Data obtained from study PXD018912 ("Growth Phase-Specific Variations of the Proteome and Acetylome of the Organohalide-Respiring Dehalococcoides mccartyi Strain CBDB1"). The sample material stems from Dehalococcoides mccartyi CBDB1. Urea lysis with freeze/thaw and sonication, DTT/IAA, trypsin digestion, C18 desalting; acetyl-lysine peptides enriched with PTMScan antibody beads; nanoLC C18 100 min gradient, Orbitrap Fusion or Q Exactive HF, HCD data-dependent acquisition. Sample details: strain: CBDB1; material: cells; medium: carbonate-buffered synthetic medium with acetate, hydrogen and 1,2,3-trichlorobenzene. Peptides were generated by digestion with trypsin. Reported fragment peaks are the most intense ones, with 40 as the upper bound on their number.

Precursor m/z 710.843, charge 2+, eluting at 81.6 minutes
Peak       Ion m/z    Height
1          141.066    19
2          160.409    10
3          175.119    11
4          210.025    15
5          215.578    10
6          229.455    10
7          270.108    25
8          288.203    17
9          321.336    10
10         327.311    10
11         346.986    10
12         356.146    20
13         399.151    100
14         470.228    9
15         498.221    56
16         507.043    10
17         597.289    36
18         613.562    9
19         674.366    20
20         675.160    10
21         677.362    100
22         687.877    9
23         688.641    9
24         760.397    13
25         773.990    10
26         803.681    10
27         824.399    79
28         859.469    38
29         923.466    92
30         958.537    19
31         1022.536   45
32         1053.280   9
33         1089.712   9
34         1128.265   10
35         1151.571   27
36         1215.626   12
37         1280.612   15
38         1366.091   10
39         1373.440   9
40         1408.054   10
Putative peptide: (carb)-PEEVVM(ox)PYELR (very likely, 90%)
Modified residues: carbamylation on the N-terminus and oxidation on M6
Molecular formula: C62H97N15O21S
Monoisotopic mass: 1419.6704 Da
Intensity explained: 73%
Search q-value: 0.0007
Measured neutral mass: 1419.671 Da
Residues whose order the peaks leave open: P7-E9
Fragment assignments:
ion	m/z
b(1)	141.066
y(1)	175.119
b(2)	270.108
y(2)	288.203
b(3)	399.151
b(4)	498.221
b(5)	597.289
y(5)	677.362
y(6)-CH4SO	760.397
y(6)	824.399
y(7)-CH4SO	859.469
y(7)	923.466
y(8)-CH4SO	958.537
y(8)	1022.536
y(9)	1151.571
y(10)	1280.612